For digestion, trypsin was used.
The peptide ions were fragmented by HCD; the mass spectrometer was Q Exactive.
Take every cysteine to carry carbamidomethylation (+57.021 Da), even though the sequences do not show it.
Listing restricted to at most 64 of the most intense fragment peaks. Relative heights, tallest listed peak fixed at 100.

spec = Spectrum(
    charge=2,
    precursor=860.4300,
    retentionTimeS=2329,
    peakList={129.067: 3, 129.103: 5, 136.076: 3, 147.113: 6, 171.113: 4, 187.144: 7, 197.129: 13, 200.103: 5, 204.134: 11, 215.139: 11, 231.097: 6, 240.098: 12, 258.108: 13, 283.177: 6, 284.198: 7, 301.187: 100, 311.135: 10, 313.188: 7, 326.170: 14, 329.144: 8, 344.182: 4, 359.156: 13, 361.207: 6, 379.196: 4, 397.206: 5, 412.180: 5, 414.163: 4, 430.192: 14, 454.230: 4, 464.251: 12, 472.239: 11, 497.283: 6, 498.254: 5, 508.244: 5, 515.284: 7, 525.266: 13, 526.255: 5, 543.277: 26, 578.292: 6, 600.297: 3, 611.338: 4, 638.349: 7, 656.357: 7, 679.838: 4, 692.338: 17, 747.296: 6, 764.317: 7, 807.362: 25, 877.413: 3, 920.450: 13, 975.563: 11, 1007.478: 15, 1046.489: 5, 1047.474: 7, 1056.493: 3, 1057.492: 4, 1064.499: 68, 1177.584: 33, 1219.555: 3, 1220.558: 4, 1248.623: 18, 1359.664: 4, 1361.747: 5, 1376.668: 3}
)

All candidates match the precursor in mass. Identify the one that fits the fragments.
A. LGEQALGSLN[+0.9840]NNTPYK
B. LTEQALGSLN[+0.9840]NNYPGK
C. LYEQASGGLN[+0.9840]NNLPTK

Select B (LTEQALGSLN[+0.9840]NNYPGK). b and y ion matches: 3 for A, 18 for B and 2 for C.

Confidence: 0.95
Peak assignments: 129.10 y(1)-H2O, 136.08 immonium Y, 147.11 y(1), 171.11 int. LG, 187.14 a(2), 197.13 b(2)-H2O, 200.10 int. QA, 204.13 y(2), 215.14 b(2), 231.10 int. TE, 240.10 int. EQ-H2O, 258.11 int. EQ, 283.18 y(3)-H2O, 301.19 y(3), 311.14 int. EQA-H2O, 313.19 int. QAL, 326.17 b(3)-H2O, 329.14 int. EQA, 344.18 b(3), 359.16 int. TEQ, 430.19 int. TEQA, 454.23 b(4)-H2O, 464.25 y(4), 472.24 b(4), 515.28 a(5), 525.27 b(5)-H2O, 526.26 b(5)-NH3, 543.28 b(5), 578.29 y(5), 638.35 b(6)-H2O, 656.36 b(6), 679.84 y(13)-H2O++, 692.34 y(6), 807.36 y(7), 920.45 y(8), 1007.48 y(9), 1046.49 y(10)-H2O, 1047.47 y(10)-NH3, 1064.50 y(10), 1177.58 y(11), 1248.62 y(12), 1359.66 y(13)-NH3, 1376.67 y(13)